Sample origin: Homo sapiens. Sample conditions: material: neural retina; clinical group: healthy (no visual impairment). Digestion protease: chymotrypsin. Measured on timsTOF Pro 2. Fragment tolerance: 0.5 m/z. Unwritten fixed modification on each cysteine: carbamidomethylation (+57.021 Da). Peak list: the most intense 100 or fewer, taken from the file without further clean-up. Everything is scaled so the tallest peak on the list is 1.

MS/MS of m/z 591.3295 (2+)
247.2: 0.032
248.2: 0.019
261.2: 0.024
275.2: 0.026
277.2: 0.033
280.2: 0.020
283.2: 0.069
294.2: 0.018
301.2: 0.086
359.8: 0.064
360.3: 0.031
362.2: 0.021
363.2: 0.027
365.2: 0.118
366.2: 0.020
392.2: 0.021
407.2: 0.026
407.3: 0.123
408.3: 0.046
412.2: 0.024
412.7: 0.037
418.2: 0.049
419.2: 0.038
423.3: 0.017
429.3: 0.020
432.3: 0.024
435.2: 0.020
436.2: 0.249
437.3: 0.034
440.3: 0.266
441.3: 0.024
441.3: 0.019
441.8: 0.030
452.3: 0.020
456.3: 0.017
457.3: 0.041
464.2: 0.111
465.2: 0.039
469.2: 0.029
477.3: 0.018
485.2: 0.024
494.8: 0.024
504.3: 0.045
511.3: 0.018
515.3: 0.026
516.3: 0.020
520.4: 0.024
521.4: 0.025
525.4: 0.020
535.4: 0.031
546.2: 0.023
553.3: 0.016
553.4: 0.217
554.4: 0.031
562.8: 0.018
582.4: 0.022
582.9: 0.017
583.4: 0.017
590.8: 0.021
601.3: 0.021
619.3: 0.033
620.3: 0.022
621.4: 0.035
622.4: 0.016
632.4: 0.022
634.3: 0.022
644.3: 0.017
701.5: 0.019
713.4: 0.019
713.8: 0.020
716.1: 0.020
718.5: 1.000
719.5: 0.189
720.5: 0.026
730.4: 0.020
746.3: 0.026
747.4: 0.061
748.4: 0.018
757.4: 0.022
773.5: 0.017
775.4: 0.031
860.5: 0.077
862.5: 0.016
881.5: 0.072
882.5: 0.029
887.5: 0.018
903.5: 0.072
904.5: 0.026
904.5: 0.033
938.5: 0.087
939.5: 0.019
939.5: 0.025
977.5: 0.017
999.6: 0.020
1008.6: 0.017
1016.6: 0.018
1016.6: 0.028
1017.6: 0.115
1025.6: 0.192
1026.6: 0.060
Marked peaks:
407.3,y3
520.4,y4
621.4,y5
718.5,y6
881.5,y7
938.5,y8
1025.6,y9
301.2,b4
464.2,b5
775.4,b8
903.5,b9
1016.6,b10
261.2,y2-18
283.2,b4-18
757.4,b8-18
999.6,b10-17
436.2,a5
634.3,a7
747.4,a8
408.3,y3 M+1
465.2,b5 M+1
622.4,y5 M+1
719.5,y6 M+1
882.5,y7 M+1
904.5,b9 M+1
939.5,y8 M+1
1026.6,y9 M+1
Proposed peptide: GVSGYPTLKIF [99%]
Mods: none
Elemental formula: C57H88N12O15
Mass error: -4.0 ppm
Explained intensity: 53%
Bonds covered: 9 of 10
Species: Homo sapiens
Order not shown by the fragments: G1-V2